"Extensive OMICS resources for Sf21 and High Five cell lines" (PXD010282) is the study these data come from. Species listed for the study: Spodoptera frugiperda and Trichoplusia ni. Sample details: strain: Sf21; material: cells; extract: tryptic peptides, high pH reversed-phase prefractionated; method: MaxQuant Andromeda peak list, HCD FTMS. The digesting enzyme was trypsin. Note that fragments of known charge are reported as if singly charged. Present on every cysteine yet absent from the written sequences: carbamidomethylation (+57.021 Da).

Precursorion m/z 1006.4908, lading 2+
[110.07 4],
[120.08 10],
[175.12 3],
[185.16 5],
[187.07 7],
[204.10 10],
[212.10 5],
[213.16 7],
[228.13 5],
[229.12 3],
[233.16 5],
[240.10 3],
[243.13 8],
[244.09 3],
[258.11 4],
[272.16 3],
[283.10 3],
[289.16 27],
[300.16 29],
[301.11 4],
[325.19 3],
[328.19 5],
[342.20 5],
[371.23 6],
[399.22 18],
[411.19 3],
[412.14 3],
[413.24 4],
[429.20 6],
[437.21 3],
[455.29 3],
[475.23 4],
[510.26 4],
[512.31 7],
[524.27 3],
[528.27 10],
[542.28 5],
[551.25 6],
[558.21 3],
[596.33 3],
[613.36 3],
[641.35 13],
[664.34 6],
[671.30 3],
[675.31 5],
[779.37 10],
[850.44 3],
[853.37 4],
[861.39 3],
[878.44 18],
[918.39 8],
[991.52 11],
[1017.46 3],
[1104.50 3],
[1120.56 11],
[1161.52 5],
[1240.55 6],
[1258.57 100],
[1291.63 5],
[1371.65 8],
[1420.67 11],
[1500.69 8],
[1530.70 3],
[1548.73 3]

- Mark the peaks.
  175.12 -> y1, 289.16 -> y3, 475.23 -> y5, 675.31 -> y7, 918.39 -> y10, 1017.46 -> y11, 1104.50 -> y12, 1161.52 -> y13, 1258.57 -> y14, 1371.65 -> y15, 1500.69 -> y16, 187.07 -> b2, 300.16 -> b3, 399.22 -> b4, 512.31 -> b5, 641.35 -> b6, 1240.55 -> y14-18, 272.16 -> a3, 371.23 -> a4, 613.36 -> a6, 185.16 -> int(LV-28), 213.16 -> int(LV), 229.12 -> int(DL), 240.10 -> int(GEA-18), 243.13 -> int(IE), 244.09 -> int(GGE), 258.11 -> int(GEA), 301.11 -> int(ADGG), 328.19 -> int(DLV), 342.20 -> int(VIE), 455.29 -> int(LVIE)

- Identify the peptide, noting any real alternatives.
  ADLVIEIPGSVGGEAEADGGR [high, 90%]

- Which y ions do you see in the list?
  y1, y3, y5, y7, y10, y11, y12, y13, y14, y15 and y16.

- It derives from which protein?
  protein-tyrosine-phosphatase (LOC118263523, A0A9R0F5X1, Spodoptera frugiperda), residues 63 to 83; it is shared, with other genes numbering 1.

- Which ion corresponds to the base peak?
  The peak at m/z 1258.57 is the ion y14, which here means the last 14 residues (PGSVGGEAEADGGR), charge 1+.

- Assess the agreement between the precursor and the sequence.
  Since the calculated m/z is 1006.5002, the error works out to -9.3 ppm.